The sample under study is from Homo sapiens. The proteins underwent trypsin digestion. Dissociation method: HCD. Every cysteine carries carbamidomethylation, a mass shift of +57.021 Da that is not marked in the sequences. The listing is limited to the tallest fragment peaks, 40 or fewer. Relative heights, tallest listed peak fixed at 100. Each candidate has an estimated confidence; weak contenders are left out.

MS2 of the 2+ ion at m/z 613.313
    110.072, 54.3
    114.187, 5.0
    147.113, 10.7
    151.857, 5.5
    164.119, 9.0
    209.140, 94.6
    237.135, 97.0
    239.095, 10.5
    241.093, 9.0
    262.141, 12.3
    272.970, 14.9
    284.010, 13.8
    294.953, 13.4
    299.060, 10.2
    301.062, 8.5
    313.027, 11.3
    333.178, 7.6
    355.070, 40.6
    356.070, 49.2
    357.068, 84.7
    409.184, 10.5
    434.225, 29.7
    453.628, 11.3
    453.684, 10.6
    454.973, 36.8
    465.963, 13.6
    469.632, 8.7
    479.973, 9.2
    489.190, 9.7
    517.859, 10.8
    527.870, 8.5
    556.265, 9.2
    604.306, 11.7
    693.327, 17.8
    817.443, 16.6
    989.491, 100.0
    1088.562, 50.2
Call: HVGDLGNVTADK
Chance of being right: 90%
Runners-up: HVYRNFFN(deam)K (prob. 5%)
Another sequence also explains some of the peaks.
PTMs: none | Elemental formula: C51H84N16O19 | Cleavages seen: 8 of 11 | Neutral mass: 1224.611 Da | Stretches of unproven order: G3-D4, L5-N7
Annotated peaks, assuming the first:
110.072,H immonium
147.113,y1
209.140,a2
237.135,b2
262.141,y2
333.178,y3
409.184,b4
434.225,y4
604.306,p-H2O 2+
693.327,b7
817.443,y8
989.491,y10
1088.562,y11